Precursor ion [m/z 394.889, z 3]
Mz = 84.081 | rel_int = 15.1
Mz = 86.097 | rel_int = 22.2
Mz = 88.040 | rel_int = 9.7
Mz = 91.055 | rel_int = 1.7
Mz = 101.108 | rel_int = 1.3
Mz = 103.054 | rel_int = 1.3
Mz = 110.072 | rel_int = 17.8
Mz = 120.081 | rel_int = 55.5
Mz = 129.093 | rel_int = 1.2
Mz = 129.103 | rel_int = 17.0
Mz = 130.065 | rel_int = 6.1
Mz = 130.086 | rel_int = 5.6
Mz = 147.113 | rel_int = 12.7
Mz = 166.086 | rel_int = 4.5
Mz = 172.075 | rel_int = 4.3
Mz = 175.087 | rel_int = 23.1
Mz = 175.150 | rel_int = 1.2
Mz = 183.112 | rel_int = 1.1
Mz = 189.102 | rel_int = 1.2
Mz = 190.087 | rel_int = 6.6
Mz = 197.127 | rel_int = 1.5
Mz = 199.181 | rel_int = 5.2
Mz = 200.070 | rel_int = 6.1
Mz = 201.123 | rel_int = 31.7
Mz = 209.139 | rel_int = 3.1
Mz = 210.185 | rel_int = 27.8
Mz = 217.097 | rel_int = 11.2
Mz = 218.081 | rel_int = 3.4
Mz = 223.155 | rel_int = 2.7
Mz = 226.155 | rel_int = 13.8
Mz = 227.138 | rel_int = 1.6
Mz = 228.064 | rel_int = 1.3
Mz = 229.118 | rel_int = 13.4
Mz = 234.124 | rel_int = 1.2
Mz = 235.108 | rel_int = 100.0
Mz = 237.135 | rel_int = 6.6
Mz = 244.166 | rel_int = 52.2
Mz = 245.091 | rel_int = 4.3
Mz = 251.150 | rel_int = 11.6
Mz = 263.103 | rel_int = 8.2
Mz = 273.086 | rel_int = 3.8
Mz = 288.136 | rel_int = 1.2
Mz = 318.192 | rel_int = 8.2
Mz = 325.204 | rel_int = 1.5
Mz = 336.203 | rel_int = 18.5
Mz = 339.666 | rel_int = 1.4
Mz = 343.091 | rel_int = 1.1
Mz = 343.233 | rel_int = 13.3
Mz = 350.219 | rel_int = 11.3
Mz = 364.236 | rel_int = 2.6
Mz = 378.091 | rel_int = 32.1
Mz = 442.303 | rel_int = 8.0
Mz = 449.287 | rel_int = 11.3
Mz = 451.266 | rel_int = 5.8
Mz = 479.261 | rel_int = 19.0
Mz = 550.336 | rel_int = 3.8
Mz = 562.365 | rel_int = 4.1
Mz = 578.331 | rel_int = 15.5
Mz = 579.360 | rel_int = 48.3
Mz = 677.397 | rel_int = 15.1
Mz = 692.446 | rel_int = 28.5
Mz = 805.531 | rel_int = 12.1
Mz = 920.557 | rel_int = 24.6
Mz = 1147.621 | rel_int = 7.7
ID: DFDLLHVVPK
P(correct): 99%
Lower-ranked matches: -
Modifications: none
Elemental formula: C56H87N13O15
Calculated monoisotopic mass: 1181.6445 Da
Matched intensity: 74%
Bonds covered: 8 of 9
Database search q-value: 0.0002
Source protein: FAD/NAD(P)-binding domain-containing protein (SMACR_07747, A0A8S8ZJ76)
Organism: Sordaria macrospora
Residues the ladder does not order: D1-F2
Identified fragments: 147.113 is y1 +K, 244.166 is y2 +P, 343.233 is y3 +V, 442.303 is y4 +V, 579.360 is y5 +H, 692.446 is y6 +L, 805.531 is y7 +L, 920.557 is y8 +D, 263.103 is b2 +DF, 129.103 is y1-H2O, 130.086 is y1-NH3, 226.155 is y2-H2O, 227.138 is y2-NH3, 245.091 is b2-H2O, 88.040 is a1, 235.108 is a2, 197.127 is int(VP), 201.123 is int(DL-CO), 209.139 is int(HV-CO), 223.155 is int(LH-CO), 229.118 is int(DL), 237.135 is int(HV), 251.150 is int(LH), 336.203 is int(HVV), 350.219 is int(LHV), 364.236 is int(LLH), 449.287 is int(LHVV), 479.261 is int(DLLH), 84.081 is Imm-K-NH3, 86.097 is Imm-L/I, 101.108 is Imm-K, 110.072 is Imm-H, 120.081 is Imm-F

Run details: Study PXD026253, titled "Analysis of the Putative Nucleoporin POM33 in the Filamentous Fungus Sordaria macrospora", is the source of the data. Sampled organism(s): Sordaria macrospora. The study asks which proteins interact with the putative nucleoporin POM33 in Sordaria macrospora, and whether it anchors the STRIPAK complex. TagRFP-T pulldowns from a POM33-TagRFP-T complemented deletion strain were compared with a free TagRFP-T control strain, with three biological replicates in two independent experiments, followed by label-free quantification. The sample: material: mycelium; medium: biomalt maize medium (BMM), liquid; time: 3 days growth; extract: anti-TagRFP-T pulldown, in-gel tryptic digest. enzyme=trypsin. Measurements were performed with Q Exactive HF as the instrument. Peaks come from MaxQuant's processed lists, in which most multiply charged fragments are given as 1+.